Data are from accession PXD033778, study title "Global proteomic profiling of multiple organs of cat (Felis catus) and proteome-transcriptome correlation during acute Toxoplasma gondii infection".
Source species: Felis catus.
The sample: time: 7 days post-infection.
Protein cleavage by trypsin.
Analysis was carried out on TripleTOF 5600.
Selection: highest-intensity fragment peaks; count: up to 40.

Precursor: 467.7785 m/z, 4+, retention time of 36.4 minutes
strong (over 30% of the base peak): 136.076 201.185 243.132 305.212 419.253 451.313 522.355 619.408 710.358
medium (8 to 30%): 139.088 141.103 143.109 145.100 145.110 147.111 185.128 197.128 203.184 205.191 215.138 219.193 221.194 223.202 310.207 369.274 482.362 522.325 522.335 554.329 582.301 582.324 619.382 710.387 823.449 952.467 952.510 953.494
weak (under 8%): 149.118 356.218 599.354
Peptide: [iTRAQ8plex]-NYQLELALPAK[iTRAQ8plex]
How sure: 0.99
Modified residues: an iTRAQ 8-plex tag on the N-terminus and an iTRAQ 8-plex tag on K11
Molecular formula: C72[13C]14H142N20[15N]2O23
Theoretical neutral mass: 1867.1029 Da
Precursor mass error: -9.6 ppm
Explained intensity: 58%
Bond coverage: 8 of 10
From protein: RNA helicase (DNAI3, A0ABI7X8E1)
Annotated peaks: 419.253 [b1], 451.313 [y1], 136.076 [Y immonium], 522.355 [y2], 305.212 [tag ion], 619.408 [y3], 243.132 [internal LE], 952.510 [b5], 710.387 [b3], 582.324 [b2], 215.138 [internal LE-CO], 310.207 [y3++], 823.449 [b4], 554.329 [a2], 185.128 [internal LA], 356.218 [internal LEL]